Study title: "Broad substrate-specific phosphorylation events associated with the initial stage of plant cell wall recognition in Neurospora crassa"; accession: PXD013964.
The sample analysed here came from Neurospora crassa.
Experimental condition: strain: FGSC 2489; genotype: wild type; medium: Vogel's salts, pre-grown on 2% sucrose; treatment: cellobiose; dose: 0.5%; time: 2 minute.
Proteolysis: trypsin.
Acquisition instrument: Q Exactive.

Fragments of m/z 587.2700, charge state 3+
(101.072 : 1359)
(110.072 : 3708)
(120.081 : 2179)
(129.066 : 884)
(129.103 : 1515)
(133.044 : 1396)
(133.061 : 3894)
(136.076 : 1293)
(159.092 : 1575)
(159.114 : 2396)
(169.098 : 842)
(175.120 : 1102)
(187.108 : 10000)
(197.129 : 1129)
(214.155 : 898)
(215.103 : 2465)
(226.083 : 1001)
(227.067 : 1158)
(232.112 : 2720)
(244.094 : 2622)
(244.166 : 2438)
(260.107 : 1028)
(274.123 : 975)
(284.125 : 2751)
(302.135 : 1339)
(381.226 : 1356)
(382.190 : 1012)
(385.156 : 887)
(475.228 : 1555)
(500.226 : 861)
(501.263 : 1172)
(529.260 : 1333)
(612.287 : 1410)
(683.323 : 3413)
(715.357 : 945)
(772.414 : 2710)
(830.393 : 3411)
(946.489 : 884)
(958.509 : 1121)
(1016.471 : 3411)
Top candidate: DQQIC(cam)VWFAHNGER
Match confidence: confident
Elemental formula: C76H110N24O23S
Error: -0.8 ppm
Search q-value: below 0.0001
Source protein: Eukaryotic translation initiation factor 3 subunit I (tif-34, Q7RXH4)
Taxon: Neurospora crassa
Stretches of unproven order: D1-Q2, Q3-V6, N11-E13
Annotation: y1 175.120 | y4 475.228 | y5 612.287 | y6 683.323 | y7 830.393 | y8 1016.471 | b2 244.094 | y8-NH3^2+ 500.226 | b2-H2O 226.083 | b2-NH3 227.067 | imm(Q) 101.072 | imm(H) 110.072 | imm(F) 120.081 | imm(C(cam)) 133.044 | imm(W) 159.092